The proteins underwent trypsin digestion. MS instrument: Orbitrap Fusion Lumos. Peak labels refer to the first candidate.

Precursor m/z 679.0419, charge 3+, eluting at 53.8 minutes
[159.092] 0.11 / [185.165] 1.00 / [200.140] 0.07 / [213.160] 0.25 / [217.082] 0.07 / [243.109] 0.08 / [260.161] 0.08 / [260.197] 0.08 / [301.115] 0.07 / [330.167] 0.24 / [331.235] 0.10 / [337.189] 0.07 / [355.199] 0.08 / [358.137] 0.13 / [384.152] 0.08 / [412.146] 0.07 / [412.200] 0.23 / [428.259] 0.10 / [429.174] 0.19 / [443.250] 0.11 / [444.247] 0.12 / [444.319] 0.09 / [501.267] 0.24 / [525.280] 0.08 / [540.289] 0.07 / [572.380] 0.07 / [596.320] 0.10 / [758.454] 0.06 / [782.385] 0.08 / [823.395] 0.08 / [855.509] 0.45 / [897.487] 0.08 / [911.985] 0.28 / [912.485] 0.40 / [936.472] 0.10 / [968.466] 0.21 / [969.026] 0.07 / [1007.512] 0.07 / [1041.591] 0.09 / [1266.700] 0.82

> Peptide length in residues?
The peptide is 19 residues long.

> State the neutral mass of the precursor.
2034.104 Da, the result of (m/z minus 1.00728) times 3.

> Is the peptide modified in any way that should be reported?
Nope.

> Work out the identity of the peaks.
159.092 (imm W), 185.165 (a2), 200.140 (AK internal), 213.160 (b2), 243.109 (GGQ internal), 260.197 (y2), 301.115 (GQD internal), 331.235 (y3), 358.137 (GGQD internal), 412.200 (PWQ internal), 428.259 (y7^2), 444.319 (y4), 525.280 (PWQI internal), 572.380 (y5), 596.320 (PWQIA internal), 758.454 (y6), 855.509 (y7), 911.985 (y17^2), 912.485 (y17^2 M+1), 1041.591 (y8), 1266.700 (y11)

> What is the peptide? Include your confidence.
VIGGQDAKPGAWPWQIALK (near certain)

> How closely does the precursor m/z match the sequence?
Theoretical m/z = 679.0423, thus error = -0.6 ppm.

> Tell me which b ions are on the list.
b2.

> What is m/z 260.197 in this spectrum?
That's y2 at m/z 260.197, in other words the last 2 residues (LK), charge 1+.

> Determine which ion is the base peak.
Assignment for m/z 185.165: a2, i.e. the first 2 residues (VI), charge 1+, minus CO.